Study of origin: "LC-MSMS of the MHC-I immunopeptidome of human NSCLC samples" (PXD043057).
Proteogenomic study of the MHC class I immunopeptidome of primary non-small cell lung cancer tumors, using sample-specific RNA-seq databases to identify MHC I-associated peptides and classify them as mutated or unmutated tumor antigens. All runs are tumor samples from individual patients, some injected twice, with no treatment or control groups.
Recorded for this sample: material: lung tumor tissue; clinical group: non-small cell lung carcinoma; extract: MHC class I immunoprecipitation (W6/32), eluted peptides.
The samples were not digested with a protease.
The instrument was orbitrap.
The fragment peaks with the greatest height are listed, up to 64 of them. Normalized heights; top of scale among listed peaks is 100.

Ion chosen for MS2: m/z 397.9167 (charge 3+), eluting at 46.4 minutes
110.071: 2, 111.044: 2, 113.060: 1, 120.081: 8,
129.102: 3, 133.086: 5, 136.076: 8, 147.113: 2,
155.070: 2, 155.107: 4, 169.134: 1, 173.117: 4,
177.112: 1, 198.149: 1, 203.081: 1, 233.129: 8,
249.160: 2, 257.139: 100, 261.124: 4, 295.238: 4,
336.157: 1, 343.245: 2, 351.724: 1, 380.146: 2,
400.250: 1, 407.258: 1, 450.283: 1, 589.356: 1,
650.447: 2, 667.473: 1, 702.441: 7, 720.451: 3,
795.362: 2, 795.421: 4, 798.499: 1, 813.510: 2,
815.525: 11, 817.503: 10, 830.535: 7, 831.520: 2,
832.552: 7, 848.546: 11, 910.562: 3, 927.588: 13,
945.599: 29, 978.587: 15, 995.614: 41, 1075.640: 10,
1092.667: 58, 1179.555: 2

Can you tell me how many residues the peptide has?
9 amino acid residues.

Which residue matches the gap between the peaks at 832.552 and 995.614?
The separation is 163.062, consistent with tyrosine (Y) at residue mass 163.063.

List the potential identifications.
VPYLLRRKF 99%

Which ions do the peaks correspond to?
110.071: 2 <unassigned>, 111.044: 2 <unassigned>, 113.060: 1 <unassigned>, 120.081: 8 <imm. F>,
129.102: 3 <unassigned>, 133.086: 5 <unassigned>, 136.076: 8 <imm. Y>, 147.113: 2 <unassigned>,
155.070: 2 <unassigned>, 155.107: 4 <unassigned>, 169.134: 1 <a2>, 173.117: 4 <unassigned>,
177.112: 1 <unassigned>, 198.149: 1 <unassigned>, 203.081: 1 <unassigned>, 233.129: 8 <int(PY-CO)>,
249.160: 2 <unassigned>, 257.139: 100 <unassigned>, 261.124: 4 <int(PY)>, 295.238: 4 <unassigned>,
336.157: 1 <unassigned>, 343.245: 2 <unassigned>, 351.724: 1 <y5-NH3 2+>, 380.146: 2 <unassigned>,
400.250: 1 <unassigned>, 407.258: 1 <unassigned>, 450.283: 1 <y3>, 589.356: 1 <y4-NH3>,
650.447: 2 <unassigned>, 667.473: 1 <unassigned>, 702.441: 7 <y5-NH3>, 720.451: 3 <unassigned>,
795.362: 2 <unassigned>, 795.421: 4 <unassigned>, 798.499: 1 <unassigned>, 813.510: 2 <unassigned>,
815.525: 11 <y6-NH3>, 817.503: 10 <unassigned>, 830.535: 7 <unassigned>, 831.520: 2 <unassigned>,
832.552: 7 <y6>, 848.546: 11 <unassigned>, 910.562: 3 <unassigned>, 927.588: 13 <unassigned>,
945.599: 29 <unassigned>, 978.587: 15 <y7-NH3>, 995.614: 41 <y7>, 1075.640: 10 <y8-NH3>,
1092.667: 58 <y8>, 1179.555: 2 <unassigned>

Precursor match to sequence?
Taking 397.9169 as the calculated m/z, the error equals -0.4 ppm.

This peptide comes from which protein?
Melanophilin (MLPH, Q9BV36), residues 543 to 551.

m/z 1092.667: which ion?
Ion y8 is the peak at m/z 1092.667: the last 8 residues (PYLLRRKF), charge 1+.